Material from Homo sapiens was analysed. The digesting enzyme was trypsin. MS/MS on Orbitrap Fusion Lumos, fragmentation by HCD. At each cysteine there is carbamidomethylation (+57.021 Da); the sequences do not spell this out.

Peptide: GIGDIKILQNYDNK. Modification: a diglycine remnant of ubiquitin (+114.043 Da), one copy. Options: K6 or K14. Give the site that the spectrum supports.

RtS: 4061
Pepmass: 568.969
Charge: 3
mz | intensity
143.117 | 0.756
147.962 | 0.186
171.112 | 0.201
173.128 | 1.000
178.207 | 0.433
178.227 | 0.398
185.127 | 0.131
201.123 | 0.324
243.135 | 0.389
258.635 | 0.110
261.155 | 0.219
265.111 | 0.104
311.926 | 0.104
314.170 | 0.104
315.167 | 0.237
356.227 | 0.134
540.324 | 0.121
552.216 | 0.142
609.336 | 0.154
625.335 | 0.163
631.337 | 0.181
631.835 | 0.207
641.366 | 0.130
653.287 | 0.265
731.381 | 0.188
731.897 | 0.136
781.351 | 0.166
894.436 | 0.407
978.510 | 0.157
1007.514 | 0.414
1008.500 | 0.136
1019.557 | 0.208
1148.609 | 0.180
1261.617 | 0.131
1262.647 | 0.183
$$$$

The observation of y6 at 781.351, y7 at 894.436 and y8 at 1007.514 is consistent with K6 and inconsistent with K14. So it is K6: GIGDIK[GG]ILQNYDNK.

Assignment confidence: near certain, 99%
Matched peaks: 143.117 a2; 171.112 b2; 261.155 y2; 625.335 y9^2; 653.287 y5; 781.351 y6; 894.436 y7; 1007.514 y8